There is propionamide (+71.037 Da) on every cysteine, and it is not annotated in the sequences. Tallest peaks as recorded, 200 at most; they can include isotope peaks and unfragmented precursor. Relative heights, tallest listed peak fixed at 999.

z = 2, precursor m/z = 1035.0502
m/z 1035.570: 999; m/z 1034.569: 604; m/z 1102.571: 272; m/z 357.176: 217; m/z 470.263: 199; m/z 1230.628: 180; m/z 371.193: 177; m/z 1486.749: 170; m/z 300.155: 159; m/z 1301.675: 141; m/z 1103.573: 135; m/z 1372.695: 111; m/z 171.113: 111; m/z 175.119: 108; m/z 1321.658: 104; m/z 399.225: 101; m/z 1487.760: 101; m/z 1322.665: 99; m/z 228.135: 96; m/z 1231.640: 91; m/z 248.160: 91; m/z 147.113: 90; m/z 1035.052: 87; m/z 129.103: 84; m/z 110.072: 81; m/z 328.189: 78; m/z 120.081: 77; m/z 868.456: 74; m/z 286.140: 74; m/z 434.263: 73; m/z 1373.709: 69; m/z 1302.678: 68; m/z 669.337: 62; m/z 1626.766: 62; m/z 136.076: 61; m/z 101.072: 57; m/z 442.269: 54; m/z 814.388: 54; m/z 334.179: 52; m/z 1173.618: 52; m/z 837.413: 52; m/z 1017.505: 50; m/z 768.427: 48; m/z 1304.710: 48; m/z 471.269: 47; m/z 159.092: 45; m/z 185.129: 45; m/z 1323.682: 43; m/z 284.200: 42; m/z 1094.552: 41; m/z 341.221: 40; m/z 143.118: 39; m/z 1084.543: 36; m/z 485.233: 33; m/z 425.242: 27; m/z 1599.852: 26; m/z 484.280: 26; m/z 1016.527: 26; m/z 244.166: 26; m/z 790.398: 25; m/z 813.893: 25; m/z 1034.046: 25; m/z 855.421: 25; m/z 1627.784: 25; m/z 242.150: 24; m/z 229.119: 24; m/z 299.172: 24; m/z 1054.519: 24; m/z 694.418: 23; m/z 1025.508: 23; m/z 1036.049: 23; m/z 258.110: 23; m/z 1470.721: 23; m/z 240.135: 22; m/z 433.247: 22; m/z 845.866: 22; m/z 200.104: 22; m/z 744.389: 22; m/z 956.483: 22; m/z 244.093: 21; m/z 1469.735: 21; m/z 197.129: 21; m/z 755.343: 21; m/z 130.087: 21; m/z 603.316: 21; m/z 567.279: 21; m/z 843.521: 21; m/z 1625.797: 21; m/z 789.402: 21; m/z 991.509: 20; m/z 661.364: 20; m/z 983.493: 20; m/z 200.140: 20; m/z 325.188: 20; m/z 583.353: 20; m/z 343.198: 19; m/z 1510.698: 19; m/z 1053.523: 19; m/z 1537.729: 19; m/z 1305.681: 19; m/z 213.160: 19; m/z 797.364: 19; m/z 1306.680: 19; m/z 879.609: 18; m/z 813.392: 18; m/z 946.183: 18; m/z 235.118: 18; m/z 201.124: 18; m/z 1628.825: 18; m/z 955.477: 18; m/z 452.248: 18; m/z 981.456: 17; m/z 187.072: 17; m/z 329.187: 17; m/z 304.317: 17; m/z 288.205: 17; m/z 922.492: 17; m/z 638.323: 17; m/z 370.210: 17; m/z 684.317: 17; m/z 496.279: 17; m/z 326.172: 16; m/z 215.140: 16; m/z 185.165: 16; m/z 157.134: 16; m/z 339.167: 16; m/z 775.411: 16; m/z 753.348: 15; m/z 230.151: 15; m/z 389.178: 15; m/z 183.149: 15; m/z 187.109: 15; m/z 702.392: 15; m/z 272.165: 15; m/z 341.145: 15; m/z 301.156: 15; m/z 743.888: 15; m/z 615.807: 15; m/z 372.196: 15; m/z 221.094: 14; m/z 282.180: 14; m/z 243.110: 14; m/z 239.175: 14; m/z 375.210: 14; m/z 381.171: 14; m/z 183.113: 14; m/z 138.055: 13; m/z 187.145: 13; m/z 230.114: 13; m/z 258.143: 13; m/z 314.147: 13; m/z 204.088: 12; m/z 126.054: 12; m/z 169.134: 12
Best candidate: VAIDAINAAGAPHCFLSVTK
Confidence: near certain, 99%
Mods: only the fixed ones
Calculated mass: 2068.0775 Da
Precursor error: +4.0 ppm
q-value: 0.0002
Residues whose order the peaks leave open: V1-A2, P12-H13, F15-L16, S17-V18
Peak labels:
y1+ 147.113
y2+ 248.160
y4+ 434.263
y6+ 694.418
y7+ 868.456
y9+ 1102.571
y10+ 1173.618
y11+ 1230.628
y12+ 1301.675
y13+ 1372.695
y14+ 1486.749
y14++ 743.888
y15+ 1599.852
b2+ 171.113
b3+ 284.200
b4+ 399.225
b5+ 470.263
b6+ 583.353
b8+ 768.427
y1-H2O+ 129.103
y1-NH3+ 130.087
y2-H2O+ 230.151
y9-H2O+ 1084.543
y14-NH3+ 1469.735
b5-H2O+ 452.248
a2+ 143.118
a5+ 442.269
precursor++ 1035.052
internal-AI-CO 157.134
internal-LS-H2O 183.113
internal-AI 185.129
internal-DA 187.072
internal-SV 187.109
internal-AAG 200.104
internal-IN-CO 200.140
internal-LS 201.124
internal-IN 228.135
internal-ID 229.119
internal-PH 235.118
internal-AIN 299.172
internal-AID 300.155
internal-NAAG 314.147
internal-AINA 370.210
internal-AIDA 371.193
H immonium 110.072
F immonium 120.081
internal-AID 13C 301.156
internal-AIDA 13C 372.196
b5+ 13C 471.269
y14++ 13C 744.389
y9+ 13C 1103.573
y11+ 13C 1231.640
y12+ 13C 1302.678
y13+ 13C 1373.709
y14+ 13C 1487.760

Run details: enzyme=trypsin. Instrument used: Q Exactive.